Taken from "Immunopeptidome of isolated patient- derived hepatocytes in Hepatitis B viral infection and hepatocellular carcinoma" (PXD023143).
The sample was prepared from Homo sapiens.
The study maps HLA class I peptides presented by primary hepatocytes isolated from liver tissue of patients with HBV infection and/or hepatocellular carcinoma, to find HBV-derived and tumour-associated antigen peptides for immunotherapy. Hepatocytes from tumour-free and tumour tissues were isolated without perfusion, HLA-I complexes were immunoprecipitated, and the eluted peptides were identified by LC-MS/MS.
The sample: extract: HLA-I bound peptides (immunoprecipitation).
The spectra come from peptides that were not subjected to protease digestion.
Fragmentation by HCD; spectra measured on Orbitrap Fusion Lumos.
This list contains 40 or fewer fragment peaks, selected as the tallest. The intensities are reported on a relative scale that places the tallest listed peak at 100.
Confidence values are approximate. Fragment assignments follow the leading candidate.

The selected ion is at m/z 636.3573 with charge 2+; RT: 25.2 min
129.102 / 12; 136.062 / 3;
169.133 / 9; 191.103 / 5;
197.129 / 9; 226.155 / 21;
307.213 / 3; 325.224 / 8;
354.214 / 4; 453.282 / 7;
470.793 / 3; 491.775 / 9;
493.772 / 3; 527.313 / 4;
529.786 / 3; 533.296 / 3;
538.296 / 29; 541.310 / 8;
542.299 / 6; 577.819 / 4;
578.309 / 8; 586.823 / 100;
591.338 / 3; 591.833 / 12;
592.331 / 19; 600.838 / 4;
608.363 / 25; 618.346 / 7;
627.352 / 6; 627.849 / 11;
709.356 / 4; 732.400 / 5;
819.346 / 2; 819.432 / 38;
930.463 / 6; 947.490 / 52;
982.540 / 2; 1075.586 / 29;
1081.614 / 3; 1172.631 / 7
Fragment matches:
* 191.103 = y2 +TA
* 732.400 = y7
* 819.432 = y8 +S
* 947.490 = y9 +Q
* 1075.586 = y10 +K
* 538.296 = y10++
* 1172.631 = y11 +P
* 586.823 = y11++
* 197.129 = b2 +VP
* 325.224 = b3 +K
* 453.282 = b4 +Q
* 627.352 = b6 +SS
* 1081.614 = b10
* 541.310 = b10++
* 591.833 = b11++ +T
* 930.463 = y9-NH3
* 529.786 = y10-NH3++
* 577.819 = y11-H2O++
* 578.309 = y11-NH3++
* 307.213 = b3-H2O
* 169.133 = a2
* 627.849 = prec-NH3++
* 226.155 = int. PK
* 354.214 = int. PKQ
Candidate: VPKQSSQRGLTA
Confidence: 99%
Elemental formula: C53H94N18O18; Monoisotopic mass: 1270.6993 Da; Precursor mass error: +0.5 ppm; Cleavages seen: 8 of 11; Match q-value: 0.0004; Protein: Actin-related protein 2/3 complex subunit 1B (ARPC1B, O15143); Protein positions: 287-298; Neutral mass: 1270.700 Da